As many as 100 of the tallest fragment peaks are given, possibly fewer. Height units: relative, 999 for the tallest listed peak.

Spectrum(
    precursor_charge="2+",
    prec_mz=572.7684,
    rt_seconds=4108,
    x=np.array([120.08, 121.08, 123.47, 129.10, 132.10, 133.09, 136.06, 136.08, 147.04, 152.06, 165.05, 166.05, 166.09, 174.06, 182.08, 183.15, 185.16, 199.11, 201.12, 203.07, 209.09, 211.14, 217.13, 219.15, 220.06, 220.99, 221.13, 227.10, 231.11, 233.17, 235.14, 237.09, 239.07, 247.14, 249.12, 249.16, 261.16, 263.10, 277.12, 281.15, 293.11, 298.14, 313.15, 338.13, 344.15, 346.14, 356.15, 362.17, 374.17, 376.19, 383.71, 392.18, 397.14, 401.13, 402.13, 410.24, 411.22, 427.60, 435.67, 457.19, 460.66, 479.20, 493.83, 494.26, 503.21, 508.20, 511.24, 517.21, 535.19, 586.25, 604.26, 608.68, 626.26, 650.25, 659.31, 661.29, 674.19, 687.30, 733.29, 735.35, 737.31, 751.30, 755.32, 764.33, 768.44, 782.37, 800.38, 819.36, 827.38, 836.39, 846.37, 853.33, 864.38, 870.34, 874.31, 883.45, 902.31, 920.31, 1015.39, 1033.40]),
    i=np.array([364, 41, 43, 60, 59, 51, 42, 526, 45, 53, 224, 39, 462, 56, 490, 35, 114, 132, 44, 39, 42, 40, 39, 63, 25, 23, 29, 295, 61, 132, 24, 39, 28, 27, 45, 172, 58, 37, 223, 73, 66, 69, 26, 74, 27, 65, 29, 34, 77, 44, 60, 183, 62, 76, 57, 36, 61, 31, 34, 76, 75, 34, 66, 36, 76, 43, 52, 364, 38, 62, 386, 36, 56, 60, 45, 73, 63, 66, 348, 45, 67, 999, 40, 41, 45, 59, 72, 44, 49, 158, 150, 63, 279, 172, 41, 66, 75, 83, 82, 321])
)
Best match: TPEEFM(+15.99)LVY
Probability: 99%
Calculated mass: 1143.5158 Da; Bond coverage: 6 of 8; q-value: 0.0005; Protein's organism: Homo sapiens; Stretches of unproven order: T1-P2
Labelled peaks:
- y1 +Y, 182.08
- y2 +V, 281.15
- b2 +TP, 199.11
- b4 +EE, 457.19
- b5 +F, 604.26
- b6 +M(+15.99), 751.30
- b7 +L, 864.38
- b5-H2O, 586.25
- b6-CH4SO, 687.30
- b6-H2O, 733.29
- b7-CH4SO, 800.38
- b7-H2O, 846.37
- int(PEEF), 503.21
- int(PEEFM(+15.99)), 650.25
- Y immonium, 136.08

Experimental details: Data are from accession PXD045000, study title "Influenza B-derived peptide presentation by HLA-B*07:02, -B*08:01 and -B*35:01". The sample under study is from Homo sapiens. Conditions of this sample: strain: C1R.B*35:01; material: B-lymphoblastoid cells; genotype: transfected with HLA-B*35:01; treatment: uninfected; extract: HLA class I peptides immunopurified with W6/32 antibody; fraction: pool 4. The samples were not digested with a protease. The measurements were made on Q Exactive.